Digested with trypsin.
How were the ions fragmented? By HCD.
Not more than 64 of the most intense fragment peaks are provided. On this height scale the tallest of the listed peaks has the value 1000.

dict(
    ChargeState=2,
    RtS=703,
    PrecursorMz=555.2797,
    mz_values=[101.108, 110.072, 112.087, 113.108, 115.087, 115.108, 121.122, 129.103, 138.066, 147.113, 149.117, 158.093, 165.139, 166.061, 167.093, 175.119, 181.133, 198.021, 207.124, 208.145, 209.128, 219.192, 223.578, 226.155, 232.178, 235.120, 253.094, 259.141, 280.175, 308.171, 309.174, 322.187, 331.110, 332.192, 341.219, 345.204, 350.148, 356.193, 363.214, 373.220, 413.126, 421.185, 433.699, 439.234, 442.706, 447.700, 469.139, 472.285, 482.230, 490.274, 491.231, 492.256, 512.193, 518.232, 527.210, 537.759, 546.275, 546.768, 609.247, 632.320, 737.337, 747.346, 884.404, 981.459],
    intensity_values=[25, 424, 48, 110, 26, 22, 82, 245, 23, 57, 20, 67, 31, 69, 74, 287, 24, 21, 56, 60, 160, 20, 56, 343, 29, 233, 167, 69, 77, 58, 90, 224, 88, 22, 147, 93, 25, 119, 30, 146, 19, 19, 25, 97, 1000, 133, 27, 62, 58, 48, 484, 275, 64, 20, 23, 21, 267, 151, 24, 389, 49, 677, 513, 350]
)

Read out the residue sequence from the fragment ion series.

The precursor has m/z 555.2797 and charge 2+, which gives a neutral mass of 1108.545 Da.

Beginning at water plus a proton (19.018), read the y ions from the C-terminus:
y1 175.119: +156.101 = R
y3 373.220: +198.101 = a gap, perhaps P + T
y4 472.285: +99.065 = V
y5 632.320: +160.035 = C(+57.02)
y6 747.346: +115.026 = D
y7 884.404: +137.058 = H
y8 981.459: +97.055 = P
Gap from the last y ion to MH+: 128.09 = K

b ions in order from the N-terminus, measured from a proton (1.007):
b2 226.155: +225.148 = a gap, perhaps K + P
b3 363.214: +137.059 = H
b? 737.337: +374.123 = unidentified residues
Between the last b ion and the whole peptide (MH+ - H2O): 354.20 = unidentified residues

So far the sequence reads KPHDC(cam)V{198.101}R, with masses in place of the unread parts.

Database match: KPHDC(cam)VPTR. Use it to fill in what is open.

198.101 Da is PT, whose residues add up to 198.100.
Peptide mass: 1108.545 Da (calculated).

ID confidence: firm, 99%
Peak annotations: 101.108: a1, 110.072: H immonium, 112.087: R-NH3 immonium, 158.093: y1-NH3, 175.119: y1, 207.124: int(PH-CO), 208.145: b2-H2O, 209.128: b2-NH3, 226.155: b2, 235.120: int(PH), 253.094: int(HD), 259.141: y2-NH3, 345.204: b3-H2O, 350.148: int(PHD), 356.193: y3-NH3, 363.214: b3, 373.220: y3, 413.126: int(HDC(cam)), 433.699: y7-H2O++, 442.706: y7++, 472.285: y4, 482.230: y8-H2O++, 491.231: y8++, 512.193: int(HDC(cam)V), 546.275: precursor-H2O++, 546.768: precursor-NH3++, 609.247: int(PHDC(cam)V), 632.320: y5, 737.337: b6, 747.346: y6, 884.404: y7, 981.459: y8